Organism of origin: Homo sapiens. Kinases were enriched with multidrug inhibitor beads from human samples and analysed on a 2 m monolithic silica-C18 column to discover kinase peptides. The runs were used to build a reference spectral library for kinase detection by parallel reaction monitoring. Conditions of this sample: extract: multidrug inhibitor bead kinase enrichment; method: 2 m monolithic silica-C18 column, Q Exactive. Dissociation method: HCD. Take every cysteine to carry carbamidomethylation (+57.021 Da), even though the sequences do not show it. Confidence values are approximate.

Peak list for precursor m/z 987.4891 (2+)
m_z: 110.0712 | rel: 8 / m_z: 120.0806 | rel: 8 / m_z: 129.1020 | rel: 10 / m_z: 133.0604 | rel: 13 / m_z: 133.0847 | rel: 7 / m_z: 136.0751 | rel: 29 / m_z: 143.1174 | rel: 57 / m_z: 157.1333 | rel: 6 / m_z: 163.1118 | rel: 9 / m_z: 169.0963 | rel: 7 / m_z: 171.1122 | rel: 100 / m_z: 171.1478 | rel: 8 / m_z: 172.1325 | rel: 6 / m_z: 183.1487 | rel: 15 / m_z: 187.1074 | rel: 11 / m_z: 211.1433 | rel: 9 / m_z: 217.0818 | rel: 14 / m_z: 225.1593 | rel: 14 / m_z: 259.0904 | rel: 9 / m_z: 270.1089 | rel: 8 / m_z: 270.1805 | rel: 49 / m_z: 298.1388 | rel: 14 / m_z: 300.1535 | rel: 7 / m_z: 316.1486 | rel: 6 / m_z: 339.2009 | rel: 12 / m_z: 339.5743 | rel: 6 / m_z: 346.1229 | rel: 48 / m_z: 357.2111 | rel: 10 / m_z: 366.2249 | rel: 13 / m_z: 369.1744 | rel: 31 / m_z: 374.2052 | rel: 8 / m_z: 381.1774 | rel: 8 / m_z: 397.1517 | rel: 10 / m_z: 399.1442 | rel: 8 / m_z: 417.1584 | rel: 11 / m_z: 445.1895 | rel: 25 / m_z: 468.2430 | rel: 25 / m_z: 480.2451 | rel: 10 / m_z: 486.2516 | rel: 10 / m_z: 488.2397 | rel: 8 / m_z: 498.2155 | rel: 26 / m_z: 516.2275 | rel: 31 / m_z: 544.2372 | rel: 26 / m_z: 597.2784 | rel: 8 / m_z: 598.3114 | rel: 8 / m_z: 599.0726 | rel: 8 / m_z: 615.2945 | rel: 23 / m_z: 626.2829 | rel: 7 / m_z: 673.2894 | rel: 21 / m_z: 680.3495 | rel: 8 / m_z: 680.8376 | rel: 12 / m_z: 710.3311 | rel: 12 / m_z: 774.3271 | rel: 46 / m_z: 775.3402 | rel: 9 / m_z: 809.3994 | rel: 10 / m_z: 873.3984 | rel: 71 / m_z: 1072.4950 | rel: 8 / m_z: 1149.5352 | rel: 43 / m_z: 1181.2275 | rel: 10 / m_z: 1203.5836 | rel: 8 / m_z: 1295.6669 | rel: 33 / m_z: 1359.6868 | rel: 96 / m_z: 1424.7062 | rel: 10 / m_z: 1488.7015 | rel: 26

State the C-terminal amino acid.
It is lysine (K).

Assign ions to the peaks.
* 381.18 = y3
* 544.24 = y4
* 673.29 = y5
* 774.33 = y6
* 873.40 = y7
* 1149.54 = y9
* 1359.69 = y11
* 680.35 = y11++
* 1488.70 = y12
* 809.40 = y13++
* 171.11 = b2
* 270.18 = b3
* 357.21 = b4
* 486.25 = b5
* 615.29 = b6
* 129.10 = y1-H2O
* 480.25 = y4-CH4SO
* 710.33 = y6-CH4SO
* 339.20 = b4-H2O
* 468.24 = b5-H2O
* 597.28 = b6-H2O
* 143.12 = a2
* 169.10 = internal VS-H2O
* 183.15 = internal PI-CO
* 187.11 = internal VS
* 211.14 = internal PI
* 217.08 = internal SE
* 259.09 = internal EE
* 298.14 = internal VSE-H2O
* 316.15 = internal VSE
* 346.12 = internal SEE
* 374.21 = internal PIY
* 445.19 = internal VSEE
* 136.08 = imm(Y)

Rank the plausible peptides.
AVVSEEPIYIVTEYM(+15.99)SK, probability 99%

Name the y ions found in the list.
y3, y4, y5, y6, y7, y9, y11, y12 and y13.

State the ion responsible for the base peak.
At m/z 171.1122 the ion is b2, which denotes the first 2 residues (AV), charge 1+.